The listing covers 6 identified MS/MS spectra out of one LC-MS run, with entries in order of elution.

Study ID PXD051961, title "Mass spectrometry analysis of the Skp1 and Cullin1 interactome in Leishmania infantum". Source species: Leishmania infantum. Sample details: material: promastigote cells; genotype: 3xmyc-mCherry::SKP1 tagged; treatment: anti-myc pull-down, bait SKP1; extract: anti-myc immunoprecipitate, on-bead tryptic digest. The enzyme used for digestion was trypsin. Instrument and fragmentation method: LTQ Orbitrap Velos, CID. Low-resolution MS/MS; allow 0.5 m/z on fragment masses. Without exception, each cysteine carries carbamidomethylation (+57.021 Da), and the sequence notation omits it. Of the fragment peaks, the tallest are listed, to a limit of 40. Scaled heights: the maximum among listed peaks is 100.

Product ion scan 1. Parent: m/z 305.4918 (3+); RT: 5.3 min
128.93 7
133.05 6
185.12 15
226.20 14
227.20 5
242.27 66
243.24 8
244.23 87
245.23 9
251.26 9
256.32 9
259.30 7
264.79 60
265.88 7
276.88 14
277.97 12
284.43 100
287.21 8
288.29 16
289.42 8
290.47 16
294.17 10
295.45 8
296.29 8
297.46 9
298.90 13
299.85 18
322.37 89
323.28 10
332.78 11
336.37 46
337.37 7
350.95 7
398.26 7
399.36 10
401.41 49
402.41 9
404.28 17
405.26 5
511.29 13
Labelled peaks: 244.23 y2 +PK | 404.28 y3 +C | 259.30 y4++ +L | 332.78 y5++ +M[Oxidation] | 401.41 y6++ +H | 251.26 b2 +LH | 398.26 b3 +M[Oxidation] | 511.29 b4 +L | 256.32 b4++ | 336.37 b5++ +C | 226.20 y2-H2O | 299.85 parent-H2O+++ | 405.26 y3 isotope
Peptide matches:
1. LHM[Oxidation]LCPK (confidence 0.98)
Chemical formula: C39H67N11O10S2 | Mass error: +2.4 ppm | Backbone bonds with an ion: 5 of 6 | Order taken from the database: P6-K7

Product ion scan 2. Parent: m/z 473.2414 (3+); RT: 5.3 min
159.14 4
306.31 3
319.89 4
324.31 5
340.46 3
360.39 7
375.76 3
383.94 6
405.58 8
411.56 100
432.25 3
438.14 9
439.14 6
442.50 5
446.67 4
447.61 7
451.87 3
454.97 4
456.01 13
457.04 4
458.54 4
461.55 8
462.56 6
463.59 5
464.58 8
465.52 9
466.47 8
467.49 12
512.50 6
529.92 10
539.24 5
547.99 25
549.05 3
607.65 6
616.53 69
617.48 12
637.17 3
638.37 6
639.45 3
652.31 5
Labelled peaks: 360.39 y3 +VNK | 638.37 y5 +YD | 383.94 y6++ +K | 512.50 y9++ +AAD | 547.99 y10++ +A | 616.53 y11++ +H | 411.56 y11+++ | 324.31 b3 +SVH | 652.31 b7 | 529.92 b10++ +KYD | 159.14 a2 | 467.49 parent-H2O+++ | 639.45 y5 isotope
Peptide matches:
1. SVHAAADKYDVNK (confidence 0.99)
Chemical formula: C61H96N18O21 | Mass error: +1.9 ppm | Backbone bonds with an ion: 6 of 12 | Source protein: 40S ribosomal protein S8 (LINF_240026900, A0A6L0XF63) | Order taken from the database: S1-V2, A5-D7, Y9-D10, V11-K13

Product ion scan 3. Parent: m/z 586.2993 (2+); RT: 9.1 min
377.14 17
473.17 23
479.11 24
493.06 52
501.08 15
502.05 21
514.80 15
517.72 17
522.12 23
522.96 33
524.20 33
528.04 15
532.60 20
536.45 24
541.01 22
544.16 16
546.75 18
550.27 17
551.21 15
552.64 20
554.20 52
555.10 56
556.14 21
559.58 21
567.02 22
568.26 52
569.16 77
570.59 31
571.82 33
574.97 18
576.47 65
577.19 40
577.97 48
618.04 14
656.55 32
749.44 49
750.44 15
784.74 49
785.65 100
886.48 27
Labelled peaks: 886.48 y8 | 577.19 parent-H2O++
Peptide matches:
1. VSVGESEHISK (confidence 0.90)
Chemical formula: C49H82N14O19 | Mass error: -3.4 ppm | Backbone bonds with an ion: 1 of 10 | Source protein: Cullin-like_protein-like_protein (LINF_240029100, A0A6L0XQK8) | Order taken from the database: V1-V3, G4-K11

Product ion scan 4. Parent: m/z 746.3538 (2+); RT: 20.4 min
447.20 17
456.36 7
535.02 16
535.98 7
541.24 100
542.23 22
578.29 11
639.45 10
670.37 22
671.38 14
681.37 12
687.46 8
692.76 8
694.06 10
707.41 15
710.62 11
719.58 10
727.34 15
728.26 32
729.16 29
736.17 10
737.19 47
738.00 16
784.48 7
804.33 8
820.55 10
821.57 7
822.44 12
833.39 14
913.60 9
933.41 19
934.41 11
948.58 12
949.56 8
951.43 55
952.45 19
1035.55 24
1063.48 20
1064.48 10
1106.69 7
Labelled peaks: 541.24 y5 | 670.37 y6 +E | 833.39 y7 +Y | 948.58 y8 +D | 1063.48 y9 +D | 639.45 y11++ +TL | 822.44 b7 | 951.43 b8 +E | 804.33 b7-H2O | 933.41 b8-H2O | 737.19 parent-H2O++ | 542.23 y5 isotope | 934.41 b8-H2O isotope | 949.56 y8 isotope | 952.45 b8 isotope | 1064.48 y9 isotope
Peptide matches:
1. VDTLDDYEPPTAR (confidence 0.99)
Chemical formula: C64H98N16O25 | Mass error: +2.8 ppm | Backbone bonds with an ion: 6 of 12 | Order taken from the database: V1-D2, T3-L4, P9-R13

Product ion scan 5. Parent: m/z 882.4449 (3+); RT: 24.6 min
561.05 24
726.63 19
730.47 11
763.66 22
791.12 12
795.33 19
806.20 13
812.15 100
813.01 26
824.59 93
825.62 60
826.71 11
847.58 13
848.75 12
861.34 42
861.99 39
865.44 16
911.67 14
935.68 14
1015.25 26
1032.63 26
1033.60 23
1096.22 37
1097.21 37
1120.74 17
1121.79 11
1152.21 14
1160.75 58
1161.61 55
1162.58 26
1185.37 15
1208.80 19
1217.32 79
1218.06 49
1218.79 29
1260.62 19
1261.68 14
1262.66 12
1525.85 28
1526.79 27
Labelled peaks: 824.59 y7 | 1120.74 y10 +PAQ | 561.05 y10++ | 726.63 y13++ +CGN | 795.33 y14++ +H | 1096.22 y18++ | 1160.75 y19++ +E | 1217.32 y20++ +L | 1525.85 b12 | 847.58 b14++ +PA | 911.67 b15++ +Q | 763.66 b12++ or b19+++ | 812.15 b13++ or y20+++ | 825.62 y7 isotope | 1121.79 y10 isotope | 1526.79 b12 isotope
Peptide matches:
1. LVLEYM[Oxidation]EYHCGNPAQPIEKPLK (confidence 0.90)
Chemical formula: C119H185N29O35S2 | Mass error: +3.8 ppm | Backbone bonds with an ion: 8 of 21 | Source protein: SKP1-like_protein (LINF_110018100, A0A6L0WK79) | Order taken from the database: L1-V2, Y5-Y8, C10-N12, P13-A14, P16-K22

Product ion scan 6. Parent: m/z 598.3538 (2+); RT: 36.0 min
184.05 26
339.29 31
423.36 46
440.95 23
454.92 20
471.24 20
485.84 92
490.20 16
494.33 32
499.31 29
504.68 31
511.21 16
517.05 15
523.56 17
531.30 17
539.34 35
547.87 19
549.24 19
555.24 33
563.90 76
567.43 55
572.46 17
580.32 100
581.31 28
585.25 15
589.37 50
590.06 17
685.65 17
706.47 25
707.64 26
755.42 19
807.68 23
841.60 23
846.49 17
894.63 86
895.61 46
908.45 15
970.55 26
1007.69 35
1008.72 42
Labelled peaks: 423.36 y3 +YLK | 494.33 y4 +A | 706.47 y6 +LV | 807.68 y7 +T | 894.63 y8 +S | 1007.69 y9 +I | 504.68 y9++ | 547.87 y10++ +S | 490.20 b5 | 755.42 b8-H2O | 589.37 parent-H2O++ | 895.61 y8 isotope
Peptide matches:
1. TSISTLVAYLK (confidence 0.99)
Chemical formula: C55H94N12O17 | Mass error: +5.9 ppm | Backbone bonds with an ion: 7 of 10 | Order taken from the database: L6-V7, Y9-K11